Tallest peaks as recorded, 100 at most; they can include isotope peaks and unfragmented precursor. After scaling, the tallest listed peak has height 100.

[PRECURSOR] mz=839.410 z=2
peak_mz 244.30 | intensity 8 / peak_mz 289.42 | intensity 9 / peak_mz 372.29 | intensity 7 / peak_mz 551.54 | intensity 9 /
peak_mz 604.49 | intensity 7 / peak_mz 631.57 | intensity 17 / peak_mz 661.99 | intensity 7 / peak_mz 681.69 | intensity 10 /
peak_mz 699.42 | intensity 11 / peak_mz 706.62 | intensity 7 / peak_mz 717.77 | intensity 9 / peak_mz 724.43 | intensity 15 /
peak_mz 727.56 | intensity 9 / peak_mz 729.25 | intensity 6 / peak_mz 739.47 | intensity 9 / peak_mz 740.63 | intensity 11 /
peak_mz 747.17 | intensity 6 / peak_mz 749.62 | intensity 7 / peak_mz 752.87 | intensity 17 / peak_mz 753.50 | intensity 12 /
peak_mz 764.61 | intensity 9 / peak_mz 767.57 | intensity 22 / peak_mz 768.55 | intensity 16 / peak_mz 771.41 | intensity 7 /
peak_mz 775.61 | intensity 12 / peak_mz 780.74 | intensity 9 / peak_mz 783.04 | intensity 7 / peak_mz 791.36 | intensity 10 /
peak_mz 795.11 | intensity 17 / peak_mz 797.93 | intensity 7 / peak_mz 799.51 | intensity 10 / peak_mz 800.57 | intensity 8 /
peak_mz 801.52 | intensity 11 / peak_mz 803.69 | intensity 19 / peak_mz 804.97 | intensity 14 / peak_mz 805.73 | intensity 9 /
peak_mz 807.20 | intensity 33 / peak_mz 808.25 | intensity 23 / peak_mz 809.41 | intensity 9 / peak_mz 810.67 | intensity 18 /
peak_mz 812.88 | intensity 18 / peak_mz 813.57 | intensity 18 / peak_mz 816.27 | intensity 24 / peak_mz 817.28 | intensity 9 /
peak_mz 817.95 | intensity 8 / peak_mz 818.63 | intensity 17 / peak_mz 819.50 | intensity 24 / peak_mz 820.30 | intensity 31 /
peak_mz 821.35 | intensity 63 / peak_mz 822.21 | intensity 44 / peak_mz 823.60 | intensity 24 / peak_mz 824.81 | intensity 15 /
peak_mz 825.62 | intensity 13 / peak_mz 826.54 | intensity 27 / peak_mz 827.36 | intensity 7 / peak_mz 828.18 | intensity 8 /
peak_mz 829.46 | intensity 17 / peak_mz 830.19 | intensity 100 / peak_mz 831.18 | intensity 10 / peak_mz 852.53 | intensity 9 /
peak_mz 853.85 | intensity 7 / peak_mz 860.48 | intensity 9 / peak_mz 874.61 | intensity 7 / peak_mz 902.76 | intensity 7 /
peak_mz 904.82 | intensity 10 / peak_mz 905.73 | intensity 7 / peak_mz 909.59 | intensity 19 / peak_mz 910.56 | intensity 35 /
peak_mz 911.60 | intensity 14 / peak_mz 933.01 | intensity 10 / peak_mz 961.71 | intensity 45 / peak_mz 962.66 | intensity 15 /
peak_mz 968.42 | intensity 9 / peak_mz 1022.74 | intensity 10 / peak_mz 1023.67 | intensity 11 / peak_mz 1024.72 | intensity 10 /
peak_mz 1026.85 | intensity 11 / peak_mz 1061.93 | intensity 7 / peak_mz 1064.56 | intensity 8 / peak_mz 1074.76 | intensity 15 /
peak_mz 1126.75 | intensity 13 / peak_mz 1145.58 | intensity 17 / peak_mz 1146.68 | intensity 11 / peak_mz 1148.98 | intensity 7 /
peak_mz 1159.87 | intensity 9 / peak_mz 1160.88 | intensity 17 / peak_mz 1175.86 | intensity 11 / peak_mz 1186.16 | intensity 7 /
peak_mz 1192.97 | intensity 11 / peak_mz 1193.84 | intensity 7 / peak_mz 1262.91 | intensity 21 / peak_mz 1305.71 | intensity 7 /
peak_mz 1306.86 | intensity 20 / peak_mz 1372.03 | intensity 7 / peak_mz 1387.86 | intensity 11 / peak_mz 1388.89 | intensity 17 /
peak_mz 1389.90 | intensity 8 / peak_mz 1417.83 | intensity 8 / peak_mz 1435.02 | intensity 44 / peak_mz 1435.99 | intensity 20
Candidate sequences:
1. SQAESTISM[+15.9949]QNLQPK, 99%
Modified residues: oxidation on M9; Formula: C68H116N20O27S; Monoisotopic mass: 1676.8039 Da; Bond coverage: 8 of 14; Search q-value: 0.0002; Precursor neutral mass: 1676.805 Da; Stretches of unproven order: S1-E4, Q10-L12, P14-K15
Ions assigned: 830.19 (p-H2O++); 961.71 (y8); 1435.02 (b13); 1262.91 (y11); 1435.99 (b13 isotope); 1306.86 (b12); 962.66 (y8 isotope); 1074.76 (y9); 1175.86 (y10); 727.56 (y6); 244.30 (y2); 1417.83 (b13-NH3); 372.29 (y3); 604.49 (b6); 874.61 (y7)

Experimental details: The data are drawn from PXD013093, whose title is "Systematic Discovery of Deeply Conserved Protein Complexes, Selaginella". Origin (species): Selaginella moellendorffii. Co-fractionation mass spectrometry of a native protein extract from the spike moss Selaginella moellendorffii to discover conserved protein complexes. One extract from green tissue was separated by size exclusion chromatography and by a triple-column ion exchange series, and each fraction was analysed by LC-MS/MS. Conditions of this sample: run type: fraction series; material: green tissue; extract: native protein extract, size exclusion chromatography; fraction: SEC fraction 20. Proteins were proteolysed with trypsin. Measured on Orbitrap Fusion Lumos. The fragment scans are low resolution (about ±0.5 m/z).